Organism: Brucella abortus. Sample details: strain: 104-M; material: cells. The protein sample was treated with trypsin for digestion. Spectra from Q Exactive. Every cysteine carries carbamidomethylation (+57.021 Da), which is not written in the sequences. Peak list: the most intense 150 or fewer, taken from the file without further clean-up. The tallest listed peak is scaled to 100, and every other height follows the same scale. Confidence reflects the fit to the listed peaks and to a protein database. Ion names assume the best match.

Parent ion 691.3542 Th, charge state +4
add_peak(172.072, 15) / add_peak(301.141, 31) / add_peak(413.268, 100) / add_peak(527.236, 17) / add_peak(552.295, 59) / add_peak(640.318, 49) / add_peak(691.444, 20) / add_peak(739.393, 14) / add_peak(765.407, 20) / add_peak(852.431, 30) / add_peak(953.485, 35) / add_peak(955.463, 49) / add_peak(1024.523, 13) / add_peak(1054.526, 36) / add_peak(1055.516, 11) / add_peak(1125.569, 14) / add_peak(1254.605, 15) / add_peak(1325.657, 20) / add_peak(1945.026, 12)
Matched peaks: y(4) (552.295), y(6) +NV (765.407), y(7) +S (852.431), y(8) +T (953.485), y(9) +A (1024.523), y(10) +T (1125.569), y(11) +E (1254.605), y(12) +A (1325.657), b(5) (527.236), b(6) +L (640.318), b(7) +V (739.393), b(9) +TD (955.463), b(10) +V (1054.526), int. GN (172.072)
Candidate: GFHNALVTDVLGNVAETATSNVFMVR, high
Modified residues: none | Calculated mass: 2761.3857 Da | Mass error: +0.7 ppm | Taxon: Brucella abortus | Stretches of unproven order: G1-A5, T8-D9, L11-V14, N21-V22, F23-R26